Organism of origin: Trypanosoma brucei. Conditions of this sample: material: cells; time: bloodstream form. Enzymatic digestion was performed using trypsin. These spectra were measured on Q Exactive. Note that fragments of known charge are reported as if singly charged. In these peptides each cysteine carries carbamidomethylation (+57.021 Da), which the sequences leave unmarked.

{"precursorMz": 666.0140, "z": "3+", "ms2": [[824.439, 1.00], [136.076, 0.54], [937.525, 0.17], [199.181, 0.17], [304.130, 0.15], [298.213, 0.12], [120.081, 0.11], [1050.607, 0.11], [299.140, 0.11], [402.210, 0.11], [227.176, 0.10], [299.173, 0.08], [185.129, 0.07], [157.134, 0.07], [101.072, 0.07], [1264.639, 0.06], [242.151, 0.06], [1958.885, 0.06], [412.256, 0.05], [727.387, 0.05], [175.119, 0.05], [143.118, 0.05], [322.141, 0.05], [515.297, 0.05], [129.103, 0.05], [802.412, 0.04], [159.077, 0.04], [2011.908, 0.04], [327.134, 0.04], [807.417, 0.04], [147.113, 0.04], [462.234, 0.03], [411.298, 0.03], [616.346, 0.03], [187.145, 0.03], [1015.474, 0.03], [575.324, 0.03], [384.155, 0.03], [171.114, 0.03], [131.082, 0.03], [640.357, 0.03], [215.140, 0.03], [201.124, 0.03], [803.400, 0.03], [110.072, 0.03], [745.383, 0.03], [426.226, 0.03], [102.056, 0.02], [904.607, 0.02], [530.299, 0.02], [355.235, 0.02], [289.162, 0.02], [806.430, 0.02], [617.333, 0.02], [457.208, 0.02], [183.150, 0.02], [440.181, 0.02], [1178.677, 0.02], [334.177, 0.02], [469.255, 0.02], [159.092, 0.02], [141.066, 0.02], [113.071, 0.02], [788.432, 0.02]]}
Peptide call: GTYYYGLQLLPSTLHNR
Match confidence: 99%
Mods: none; Theoretical neutral mass: 1995.0214 Da; Bonds covered: 11 of 16; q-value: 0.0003; From protein: ADP/ATP translocase (Tb07.5F10.810, Q57UM4)
Fragment assignments:
ion	m/z
imm(Q)	101.072
imm(H)	110.072
a2	131.082
imm(Y)	136.076
b2-H2O	141.066
int(GL-CO)	143.118
b2	159.077
int(GL)	171.114
y1	175.119
int(TL-CO)	187.145
int(LL-CO)	199.181
int(TL)	215.140
int(LL)	227.176
int(LQ)	242.151
y2	289.162
int(YY-CO)	299.140
int(GLQ)	299.173
b3-H2O	304.130
b3	322.141
int(YY)	327.134
int(YGL)	334.177
int(LQL)	355.235
int(YYG)	384.155
int(GLQL)	412.256
y3	426.226
int(YGLQ)	462.234
y5	640.357
y6	727.387
y7-H2O	806.430
y7-NH3	807.417
y7	824.439
y8	937.525
y9	1050.607
y10	1178.677